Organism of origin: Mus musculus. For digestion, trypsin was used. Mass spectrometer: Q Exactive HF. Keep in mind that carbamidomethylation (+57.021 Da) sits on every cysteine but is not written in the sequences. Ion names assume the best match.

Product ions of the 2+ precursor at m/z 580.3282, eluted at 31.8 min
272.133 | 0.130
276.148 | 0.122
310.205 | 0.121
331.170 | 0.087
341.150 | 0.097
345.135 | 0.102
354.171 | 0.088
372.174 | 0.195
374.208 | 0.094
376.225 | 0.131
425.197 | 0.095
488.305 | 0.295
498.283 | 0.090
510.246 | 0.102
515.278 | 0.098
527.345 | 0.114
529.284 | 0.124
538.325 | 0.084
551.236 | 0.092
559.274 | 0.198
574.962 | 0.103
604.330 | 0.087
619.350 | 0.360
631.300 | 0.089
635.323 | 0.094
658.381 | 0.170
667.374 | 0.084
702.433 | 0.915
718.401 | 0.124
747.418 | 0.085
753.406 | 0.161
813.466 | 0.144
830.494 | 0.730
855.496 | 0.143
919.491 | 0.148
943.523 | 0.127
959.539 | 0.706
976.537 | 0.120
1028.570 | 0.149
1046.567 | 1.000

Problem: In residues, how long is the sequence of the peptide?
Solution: Length: 10 residues.

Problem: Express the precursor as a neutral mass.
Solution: 1158.642 Da, where the mass equals 2 times (m/z − 1.00728).

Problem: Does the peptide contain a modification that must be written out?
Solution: No modifications to list.

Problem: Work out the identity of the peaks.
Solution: 488.305 y4; 515.278 y9-NH3 2+; 559.274 b5; 702.433 y6; 813.466 y7-NH3; 830.494 y7; 959.539 y8; 1046.567 y9

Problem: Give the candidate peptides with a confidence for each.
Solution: LSEQTLLVEK
Assignment confidence: 99%

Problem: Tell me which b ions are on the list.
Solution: b5.

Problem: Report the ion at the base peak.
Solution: m/z 1046.567 is assigned as y9, that is, the last 9 residues (SEQTLLVEK), charge 1+.

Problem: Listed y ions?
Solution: y4, y6, y7, y8 and y9.

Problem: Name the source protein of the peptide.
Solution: Ciliary rootlet coiled-coil protein 2 (Crocc2, F6XLV1), residues 311 to 320.